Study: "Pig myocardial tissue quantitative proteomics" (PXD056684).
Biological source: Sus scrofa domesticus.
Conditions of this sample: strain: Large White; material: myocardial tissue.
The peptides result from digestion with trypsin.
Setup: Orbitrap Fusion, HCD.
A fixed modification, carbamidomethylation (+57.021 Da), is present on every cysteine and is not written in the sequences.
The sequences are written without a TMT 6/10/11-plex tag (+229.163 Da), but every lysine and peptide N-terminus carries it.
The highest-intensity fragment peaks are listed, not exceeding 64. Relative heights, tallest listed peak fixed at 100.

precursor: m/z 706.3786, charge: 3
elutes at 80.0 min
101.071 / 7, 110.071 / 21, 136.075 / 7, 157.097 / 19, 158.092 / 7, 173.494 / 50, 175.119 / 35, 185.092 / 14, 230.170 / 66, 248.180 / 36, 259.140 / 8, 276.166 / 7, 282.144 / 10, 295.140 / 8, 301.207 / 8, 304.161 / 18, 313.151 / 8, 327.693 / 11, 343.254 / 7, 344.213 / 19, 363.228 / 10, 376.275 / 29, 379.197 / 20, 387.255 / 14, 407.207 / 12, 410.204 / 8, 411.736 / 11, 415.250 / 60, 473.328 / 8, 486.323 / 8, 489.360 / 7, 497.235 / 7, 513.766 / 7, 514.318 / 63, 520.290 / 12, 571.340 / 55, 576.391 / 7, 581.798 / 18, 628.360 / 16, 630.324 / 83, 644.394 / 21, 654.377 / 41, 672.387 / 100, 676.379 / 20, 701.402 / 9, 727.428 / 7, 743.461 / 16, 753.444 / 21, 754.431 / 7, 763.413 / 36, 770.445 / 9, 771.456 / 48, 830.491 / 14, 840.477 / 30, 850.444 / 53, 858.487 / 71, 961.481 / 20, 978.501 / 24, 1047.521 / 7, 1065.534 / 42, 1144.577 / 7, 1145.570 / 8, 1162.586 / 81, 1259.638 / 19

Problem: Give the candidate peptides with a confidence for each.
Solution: NAVGTVSPPSQSSGVIMTR (99%)

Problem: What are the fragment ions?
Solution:
101.071 Q immonium
157.097 int. VG
158.092 y_1-NH3
175.119 y_1
185.092 int. SP
230.170 tag ion
259.140 y_2-NH3
276.166 y_2
282.144 int. SPP
295.140 int. PSQ-H2O
313.151 int. PSQ
344.213 b_1
387.255 a_2
407.207 y_3
410.204 int. PPSQ
415.250 b_2
486.323 a_3
497.235 int. PPSQS
514.318 b_3
520.290 y_4
571.340 b_4
581.798 y_11²⁺
630.324 y_12²⁺
644.394 a_5
654.377 b_5-H2O
672.387 b_5
676.379 y_6
743.461 a_6
753.444 b_6-H2O
754.431 b_6-NH3
763.413 y_7
771.456 b_6
830.491 a_7
840.477 b_7-H2O
850.444 y_8
858.487 b_7
961.481 y_9-NH3
978.501 y_9
1047.521 y_10-H2O
1065.534 y_10
1144.577 y_11-H2O
1145.570 y_11-NH3
1162.586 y_11
1259.638 y_12

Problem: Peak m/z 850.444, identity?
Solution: The ion observed at m/z 850.444 is y_8. It represents the last 8 residues (SSGVIMTR), charge 1+.

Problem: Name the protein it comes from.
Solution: Titin (A0A480SN35), residues 22707 to 22725 (shared; other genes: 18).

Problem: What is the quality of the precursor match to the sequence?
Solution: The mass error is -0.5 ppm, as the calculated m/z is 706.3789.